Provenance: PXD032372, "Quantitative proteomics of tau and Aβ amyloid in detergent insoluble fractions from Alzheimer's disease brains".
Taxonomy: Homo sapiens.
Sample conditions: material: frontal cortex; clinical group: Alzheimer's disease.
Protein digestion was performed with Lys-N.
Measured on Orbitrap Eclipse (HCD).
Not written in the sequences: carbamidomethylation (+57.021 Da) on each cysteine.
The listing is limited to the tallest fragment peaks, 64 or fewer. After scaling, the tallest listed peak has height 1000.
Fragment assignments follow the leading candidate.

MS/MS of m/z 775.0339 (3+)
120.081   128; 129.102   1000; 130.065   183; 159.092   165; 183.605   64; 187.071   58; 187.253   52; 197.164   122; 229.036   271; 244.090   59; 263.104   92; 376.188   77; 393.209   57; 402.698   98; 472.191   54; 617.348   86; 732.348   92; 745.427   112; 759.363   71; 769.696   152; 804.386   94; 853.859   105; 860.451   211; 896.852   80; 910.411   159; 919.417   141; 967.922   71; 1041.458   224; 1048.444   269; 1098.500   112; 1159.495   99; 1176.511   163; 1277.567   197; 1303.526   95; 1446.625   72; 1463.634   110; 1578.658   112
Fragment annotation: y7 804.386 | y7²⁺ 402.698 | y8 +D 919.417 | y9 +E 1048.444 | y10 +Q 1176.511 | y11 +T 1277.567 | y12 +W 1463.634 | y13 +D 1578.658 | y14²⁺ +Q 853.859 | y15²⁺ +L 910.411 | y16²⁺ +D 967.922 | y17²⁺ +F 1041.458 | b6 745.427 | b7 +D 860.451 | y10-NH3 1159.495 | y12-NH3 1446.625 | DA internal 187.071 | FD internal 263.104 | IFD internal 376.188 | imm. F 120.081 | imm. W 159.092
Top candidate: KIFDLQDWTQEDERDKDAA (99%)
PTMs: none
Error: +1.5 ppm
Matched intensity: 52%
Bond coverage: 11 of 18
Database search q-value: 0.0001
Protein's organism: Homo sapiens
Residues whose order the peaks leave open: K1-I2, E13-A19